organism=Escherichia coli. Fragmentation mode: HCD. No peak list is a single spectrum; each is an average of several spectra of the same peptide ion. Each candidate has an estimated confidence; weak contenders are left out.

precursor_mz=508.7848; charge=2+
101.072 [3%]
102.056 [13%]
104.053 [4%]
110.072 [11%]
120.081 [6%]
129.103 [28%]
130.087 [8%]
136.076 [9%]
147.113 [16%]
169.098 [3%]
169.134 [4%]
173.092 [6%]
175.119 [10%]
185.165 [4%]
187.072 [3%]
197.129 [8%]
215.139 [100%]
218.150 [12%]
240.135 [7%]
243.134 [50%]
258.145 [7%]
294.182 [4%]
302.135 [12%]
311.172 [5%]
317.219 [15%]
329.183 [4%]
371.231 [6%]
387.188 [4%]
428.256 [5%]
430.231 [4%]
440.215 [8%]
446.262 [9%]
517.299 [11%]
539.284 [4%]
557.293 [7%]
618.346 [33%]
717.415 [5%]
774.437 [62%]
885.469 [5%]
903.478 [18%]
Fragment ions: {"147.113": "y1+ +K", "218.150": "y2+ +A", "317.219": "y3+ +V", "446.262": "y4+ +E", "517.299": "y5+ +A", "618.346": "y6+ +T", "717.415": "y7+ +V", "774.437": "y8+ +G", "903.478": "y9+ +E", "243.134": "b2+ +LE", "129.103": "y1-H2O+", "130.087": "y1-NH3+", "428.256": "y4-H2O+", "885.469": "y9-H2O+", "215.139": "a2+", "173.092": "internal TA", "187.072": "internal EG", "240.135": "internal GVT-H2O", "258.145": "internal GVT", "302.135": "internal TAE", "329.183": "internal GVTA", "387.188": "internal EGVT", "102.056": "imm. E"}
Candidates: {"LEGVTAEVAK": "99%"}
Modifications: none
Chemical formula: C44H77N11O16
Calculated mass: 1015.5550 Da
Intensity explained: 81%
Residues whose order the peaks leave open: none